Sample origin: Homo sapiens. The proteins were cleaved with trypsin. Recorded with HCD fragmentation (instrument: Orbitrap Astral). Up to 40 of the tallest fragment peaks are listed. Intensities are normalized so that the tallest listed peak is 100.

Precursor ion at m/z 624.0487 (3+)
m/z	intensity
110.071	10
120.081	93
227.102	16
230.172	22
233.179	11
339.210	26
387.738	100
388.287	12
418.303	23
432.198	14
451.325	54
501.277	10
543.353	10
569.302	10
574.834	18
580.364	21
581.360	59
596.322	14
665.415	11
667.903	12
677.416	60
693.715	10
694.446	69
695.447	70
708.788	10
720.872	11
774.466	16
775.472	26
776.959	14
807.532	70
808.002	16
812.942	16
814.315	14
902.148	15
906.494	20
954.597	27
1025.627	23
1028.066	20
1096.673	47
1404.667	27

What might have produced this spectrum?
[TMTpro]-LYILFAAPPEK[TMTpro], 0.99

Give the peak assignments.
451.325 [y1] | 580.364 [y2] | 677.416 [y3] | 339.210 [y3^2] | 774.466 [y4] | 387.738 [y4^2] | 418.303 [b1] | 581.360 [b2] | 694.446 [b3] | 807.532 [b4] | 954.597 [b5] | 1025.627 [b6] | 1096.673 [b7] | 227.102 [int. PE] | 120.081 [imm. F]

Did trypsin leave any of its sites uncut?
Missed sites: 0.

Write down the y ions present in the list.
y1, y2, y3 and y4.

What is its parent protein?
Leucine--tRNA ligase, mitochondrial (LARS2, Q15031), residues 664 to 674.